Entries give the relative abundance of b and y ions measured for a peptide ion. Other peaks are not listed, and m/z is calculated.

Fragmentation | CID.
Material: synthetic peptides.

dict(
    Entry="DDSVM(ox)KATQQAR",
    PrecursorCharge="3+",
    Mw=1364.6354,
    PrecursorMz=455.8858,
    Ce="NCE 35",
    MZ=[175.119,187.611,231.061,246.156,251.640,302.164,318.093,337.683,346.650,374.215,382.168,401.730,417.162,432.692,475.248,496.721,502.273,524.782,560.751,564.197,568.298,596.269,603.321,625.812,674.358,692.292,763.329,802.453,864.377,992.435],
    ab=[2,1,22,3,2,5,7,2,1,13,6,5,8,10,32,2,17,19,10,2,100,5,9,2,1,1,2,1,1,1],
    label=["y1","y3++","b2","y2","y4++","y5++","b3","y6++","b6++","y3","b7++","y7++","b4","b8++","y8++","b9++","y4","y9++","b10++","b5","y10++","b11++","y5","y11++","y6","b6","b7","y7","b8","b9"]
)

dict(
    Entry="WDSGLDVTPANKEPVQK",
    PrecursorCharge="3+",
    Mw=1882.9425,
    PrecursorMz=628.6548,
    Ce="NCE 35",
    MZ=[236.150,275.171,302.114,374.240,389.146,421.740,446.167,457.259,471.293,505.785,556.309,559.251,600.335,605.843,642.815,663.357,674.278,707.336,719.899,728.430,748.409,755.862,773.346,791.925,805.396,842.473,849.439,869.426,874.394,913.510,1010.563,1042.484,1111.611,1156.527,1210.679,1582.844],
    ab=[1,1,8,1,3,2,1,3,5,21,23,3,12,45,2,35,4,1,7,7,27,3,3,100,4,7,28,5,2,1,2,1,1,1,1,1],
    label=["y4++","y2","b2","y3","b3","y7++","b4","y8++","y4","y9++","y10++","b5","y5","y11++","b12++","y12++","b6","b13++","y13++","y6","y14++","b14++","b7","y15++","b15++","y7","y16++","b16++","b8","y8","y9","b10","y10","b11","y11","y15"]
)

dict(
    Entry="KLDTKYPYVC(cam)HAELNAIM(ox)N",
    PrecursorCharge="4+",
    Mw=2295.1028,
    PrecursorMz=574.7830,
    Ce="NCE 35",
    MZ=[179.110,196.123,242.186,250.478,280.096,337.183,357.213,370.206,375.213,393.180,423.550,423.740,458.261,464.217,492.915,505.271,514.745,535.929,554.805,573.624,578.260,586.356,634.821,644.295,647.306,685.648,691.344,703.350,749.419,774.353,803.390,820.387,846.472,859.932,891.424,916.954,919.932,952.472,970.456,1009.014,1009.535,1027.969,1082.532,1084.511,1108.604,1188.514,1268.634,1405.693,1547.698],
    ab=[1,1,1,1,35,1,2,1,1,2,1,1,1,2,2,11,3,5,17,1,1,2,3,1,4,13,4,4,4,4,3,1,1,4,1,8,1,100,1,20,20,1,1,1,1,1,1,1,1],
    label=["b3++","b5+++","b2","b6+++","y2","b8+++","b3","b9+++","b6++","y3","b10+++","b7++","b4","y4","b12+++","b8++","y9++","b13+++","b9++","b14+++","y5","b5","b10++","y11++","y16+++","y17+++","y6","b11++","b6","y13++","b13++","y7","b7","b14++","y8","b15++","y15++","b16++","y16++","b17++","b8","y17++","b18++","y18++","b9","y10","b10","b11","y13"]
)

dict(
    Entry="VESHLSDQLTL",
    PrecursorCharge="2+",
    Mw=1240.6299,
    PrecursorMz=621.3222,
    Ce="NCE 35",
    MZ=[229.118,233.150,283.650,316.150,327.166,346.234,384.680,453.209,463.751,474.292,505.251,507.267,555.775,566.293,571.788,589.319,653.325,676.351,768.352,789.435,896.411,926.494,1009.495,1013.526,1110.543,1142.569],
    ab=[2,19,1,1,1,3,1,2,1,3,11,1,100,7,1,4,4,3,6,2,12,1,49,3,4,1],
    label=["b2","y2","b5++","b3","b6++","y3","b7++","b4","y8++","y4","b9++","y9++","b10++","b5","y10++","y5","b6","y6","b7","y7","b8","y8","b9","y9","b10","y10"]
)

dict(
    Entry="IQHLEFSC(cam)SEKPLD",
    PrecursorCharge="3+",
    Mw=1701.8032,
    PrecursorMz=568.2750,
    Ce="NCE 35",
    MZ=[190.108,242.150,246.650,247.129,301.163,311.171,344.182,344.679,379.209,384.706,424.695,428.222,468.211,472.277,492.293,508.237,541.745,551.753,601.319,606.266,616.274,621.336,662.808,680.322,688.351,728.848,731.338,768.404,795.367,848.382,855.436,935.414,1015.467,1082.482,1102.499,1231.541,1359.636],
    ab=[1,2,1,2,1,2,19,13,4,7,43,25,30,25,6,66,31,23,34,5,14,23,3,50,100,14,9,28,4,25,22,6,7,1,1,8,1],
    label=["b3++","b2","b4++","y2","y5++","b5++","y3","y6++","b3","b6++","y7++","b7++","y8++","y4","b4","b8++","y9++","b9++","y5","y10++","b10++","b5","y11++","b11++","y6","b12++","y12++","b6","y13++","y7","b7","y8","b8","y9","b9","b10","b11"]
)

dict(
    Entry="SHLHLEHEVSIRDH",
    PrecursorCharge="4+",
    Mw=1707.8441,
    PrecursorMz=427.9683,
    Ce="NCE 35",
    MZ=[136.055,143.073,156.077,159.085,214.106,225.098,238.124,239.794,270.648,271.104,285.480,285.815,294.666,314.164,328.495,331.502,338.182,359.188,361.517,363.698,374.516,390.528,412.211,427.205,427.717,457.897,475.241,480.257,492.238,495.592,496.749,518.599,540.289,541.278,541.773,561.270,585.289,588.325,617.812,627.321,686.342,717.368,726.389,777.395,811.413,854.427,855.432,983.469,992.491,1121.533],
    ab=[1,1,8,2,1,35,4,1,3,3,2,2,7,12,8,31,12,31,15,22,6,16,49,1,1,40,21,5,42,100,52,30,13,16,16,13,8,6,24,31,3,6,9,1,1,1,3,1,1,1],
    label=["y2++","y3+++","y1","b4+++","y3++","b2","b4++","b6+++","y4++","y2","b7+++","y7+++","b5++","y5++","b8+++","y8+++","b3","b6++","b9+++","y6++","y9+++","b10+++","y10+++","y3","b7++","y11+++","b4","b12+++","b8++","y12+++","y8++","b13+++","y4","y13+++","b9++","y9++","b10++","b5","y10++","y5","y11++","b6","y6","b13++","y13++","b7","y7","b8","y8","y9"]
)

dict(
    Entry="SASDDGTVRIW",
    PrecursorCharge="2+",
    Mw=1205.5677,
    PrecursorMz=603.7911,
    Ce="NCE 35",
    MZ=[205.097,246.108,318.181,361.135,366.214,445.204,474.282,476.162,481.241,501.746,524.757,533.184,560.275,573.351,634.231,674.398,731.420,733.300,846.447,889.401,961.474,1002.485,1048.506],
    ab=[49,6,69,9,1,19,95,26,5,39,66,7,8,54,12,19,45,23,23,100,11,99,19],
    label=["y1","b3","y2","b4","y6++","b9++","y3","b5","y8++","b10++","y9++","b6","y10++","y4","b7","y5","y6","b8","y7","b9","y8","b10","y9"]
)

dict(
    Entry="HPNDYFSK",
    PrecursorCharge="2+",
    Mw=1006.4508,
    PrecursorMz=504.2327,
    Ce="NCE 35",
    MZ=[147.113,232.598,234.145,235.119,314.130,330.155,349.162,381.213,387.664,431.180,435.703,464.189,544.277,627.252,659.304,773.346,774.321,861.353,870.399],
    ab=[1,1,25,29,1,1,1,3,1,1,89,17,39,5,8,36,25,12,100],
    label=["y1","b4++","y2","b2","b5++","y5++","b3","y3","b6++","b7++","y7++","b4","y4","b5","y5","y6","b6","b7","y7"]
)

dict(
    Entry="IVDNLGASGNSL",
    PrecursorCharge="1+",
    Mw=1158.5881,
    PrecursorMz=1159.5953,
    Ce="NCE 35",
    MZ=[333.177,442.230,477.230,548.267,555.314,605.289,612.335,683.372,718.373,770.404,827.426,832.416,941.469,947.443,1028.501,1046.511],
    ab=[1,4,8,12,10,56,6,41,29,14,12,24,72,39,100,23],
    label=["y3","b4","y5","y6","b5","y7","b6","b7","y8","b8","b9","y9","b10","y10","b11","y11"]
)

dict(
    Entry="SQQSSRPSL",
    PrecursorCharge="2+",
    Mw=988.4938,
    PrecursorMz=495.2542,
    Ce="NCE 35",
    MZ=[216.098,219.134,280.164,316.187,337.664,344.156,386.191,387.709,429.707,431.188,451.738,472.288,518.221,559.320,646.352,674.322,771.374,774.410,858.406],
    ab=[47,2,1,48,1,13,3,13,22,9,3,13,2,20,55,57,1,100,1],
    label=["b2","y2","y5++","y3","b6++","b3","b7++","y7++","b8++","b4","y8++","y4","b5","y5","y6","b6","b7","y7","b8"]
)

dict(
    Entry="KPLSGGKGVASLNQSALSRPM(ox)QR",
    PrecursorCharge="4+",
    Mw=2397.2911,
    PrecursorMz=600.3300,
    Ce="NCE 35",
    MZ=[175.119,223.475,226.155,235.127,242.150,242.482,264.138,274.136,275.504,299.184,301.832,303.178,325.512,328.194,334.708,339.239,352.187,354.522,363.219,395.703,397.208,403.903,412.753,426.271,435.223,446.589,448.272,450.213,452.245,475.600,483.293,487.764,491.788,501.928,525.607,531.280,540.314,547.266,548.330,565.984,577.637,595.309,605.351,618.018,620.335,639.343,650.369,652.330,658.350,668.409,669.380,687.360,699.381,708.872,712.896,725.055,725.430,748.415,752.388,787.907,790.399,804.957,824.499,837.441,848.473,865.952,895.536,903.483,926.524,929.999,958.510,974.520,975.050,982.568,1030.537,1048.568,1061.552,1095.652,1112.597,1209.695],
    ab=[2,1,6,1,1,1,1,2,1,1,1,1,2,2,3,6,1,4,2,7,2,4,6,6,3,2,10,2,7,3,5,13,4,4,5,23,12,7,18,7,10,1,2,4,18,4,7,74,14,20,11,79,3,24,2,73,73,8,100,82,3,6,4,10,2,29,3,1,1,1,3,1,1,2,4,1,1,1,1,1],
    label=["y1","b7+++","b2","y5+++","b5++","b8+++","y6+++","y4++","b9+++","b10+++","y7+++","y2","y8+++","b11+++","b7++","b3","y5++","y9+++","b8++","y6++","y10+++","b13+++","b9++","b4","y11+++","b14+++","b10++","y3","y7++","b15+++","b5","y8++","b11++","y13+++","y14+++","y9++","b6","y4","b12++","b18+++","y16+++","y10++","b13++","b19+++","y17+++","y18+++","b20+++","y11++","y19+++","b7","b14++","y20+++","b21+++","y12++","b15++","y21+++","b8","b16++","y13++","y14++","y6","b17++","b9","y15++","b18++","y16++","b10","y7","b19++","y17++","y18++","y8","b20++","b11","y20++","b21++","y9","b12","b22++","b13"]
)

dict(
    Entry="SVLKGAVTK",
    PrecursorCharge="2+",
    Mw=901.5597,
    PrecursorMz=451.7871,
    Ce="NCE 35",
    MZ=[147.113,187.108,238.147,243.158,248.160,278.676,300.192,302.195,328.211,347.229,358.737,378.734,408.271,418.266,428.287,475.287,485.308,556.345,603.382,655.414,716.466,756.461,815.535],
    ab=[8,31,1,2,12,1,8,5,5,4,100,1,12,3,2,82,2,4,56,16,86,12,1],
    label=["y1","b2","y5++","b5++","y2","b6++","b3","y6++","b7++","y3","y7++","b8++","y8++","y4","b4","y5","b5","b6","y6","b7","y7","b8","y8"]
)